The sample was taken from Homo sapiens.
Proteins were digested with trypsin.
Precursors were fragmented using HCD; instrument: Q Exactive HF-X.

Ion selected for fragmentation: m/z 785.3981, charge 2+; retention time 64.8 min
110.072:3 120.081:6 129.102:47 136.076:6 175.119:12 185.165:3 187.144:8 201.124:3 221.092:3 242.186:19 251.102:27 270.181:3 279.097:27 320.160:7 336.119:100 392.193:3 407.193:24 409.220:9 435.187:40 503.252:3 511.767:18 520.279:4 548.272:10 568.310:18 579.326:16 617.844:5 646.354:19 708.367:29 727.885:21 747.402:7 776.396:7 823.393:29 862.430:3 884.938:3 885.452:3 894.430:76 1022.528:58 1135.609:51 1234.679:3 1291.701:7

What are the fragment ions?
175.12 [y1] | 409.22 [y3] | 579.33 [y5] | 708.37 [y6] | 823.39 [y7] | 894.43 [y8] | 1022.53 [y9] | 511.77 [y9^2+] | 1135.61 [y10] | 568.31 [y10^2+] | 1234.68 [y11] | 617.84 [y11^2+] | 1291.70 [y12] | 646.35 [y12^2+] | 727.89 [y13^2+] | 279.10 [b2] | 336.12 [b3] | 435.19 [b4] | 548.27 [b5] | 747.40 [b7] | 862.43 [b8] | 392.19 [y3-NH3] | 503.25 [y9-NH3^2+] | 251.10 [a2] | 407.19 [a4] | 520.28 [a5] | 776.40 [p-H2O^2+] | 201.12 [internal IS] | 221.09 [internal YG] | 242.19 [internal LK] | 270.18 [internal GVL] | 320.16 [internal YGV] | 120.08 [immonium F] | 136.08 [immonium Y]

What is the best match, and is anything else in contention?
DYGVLKADEGISFR - secure, 99%

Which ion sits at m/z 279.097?
m/z 279.097 is labelled b2, which refers to the first 2 residues (DY), charge 1+.

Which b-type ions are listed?
b2, b3, b4, b5, b7 and b8.

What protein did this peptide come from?
Peroxiredoxin-1 (PRDX1, Q06830), residues 115 to 128.

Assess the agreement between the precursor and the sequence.
m/z calculated: 785.3990. Resulting error: -1.2 ppm.